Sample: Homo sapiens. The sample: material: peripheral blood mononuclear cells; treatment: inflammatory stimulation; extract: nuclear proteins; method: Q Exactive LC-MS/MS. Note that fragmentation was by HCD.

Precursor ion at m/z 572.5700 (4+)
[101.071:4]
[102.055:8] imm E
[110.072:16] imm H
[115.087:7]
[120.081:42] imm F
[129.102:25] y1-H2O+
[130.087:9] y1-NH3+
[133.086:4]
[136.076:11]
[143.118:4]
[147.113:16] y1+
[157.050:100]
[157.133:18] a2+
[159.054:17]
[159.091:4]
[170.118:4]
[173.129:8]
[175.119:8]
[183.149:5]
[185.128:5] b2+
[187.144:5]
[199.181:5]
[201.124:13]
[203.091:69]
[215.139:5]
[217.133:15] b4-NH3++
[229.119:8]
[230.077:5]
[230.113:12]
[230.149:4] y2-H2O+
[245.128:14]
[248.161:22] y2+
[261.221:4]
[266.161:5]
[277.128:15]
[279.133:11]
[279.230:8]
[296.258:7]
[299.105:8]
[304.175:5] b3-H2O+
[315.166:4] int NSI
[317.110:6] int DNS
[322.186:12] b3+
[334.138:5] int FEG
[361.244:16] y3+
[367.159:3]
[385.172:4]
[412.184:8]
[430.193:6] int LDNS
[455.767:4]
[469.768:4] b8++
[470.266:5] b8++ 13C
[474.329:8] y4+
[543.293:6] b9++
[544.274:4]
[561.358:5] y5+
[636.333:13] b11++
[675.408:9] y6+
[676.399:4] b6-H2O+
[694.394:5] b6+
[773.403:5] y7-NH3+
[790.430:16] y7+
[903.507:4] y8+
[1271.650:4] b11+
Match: AIHKPFPFFEGLLDNSIITK - firm
Modifications: none; Monoisotopic mass: 2286.2412 Da; Bond coverage: 14 of 19; Organism: Homo sapiens; Neutral mass: 2286.251 Da; Order not fixed by the main ion series: A1-I2, K4-F6, P7-F8, E10-G11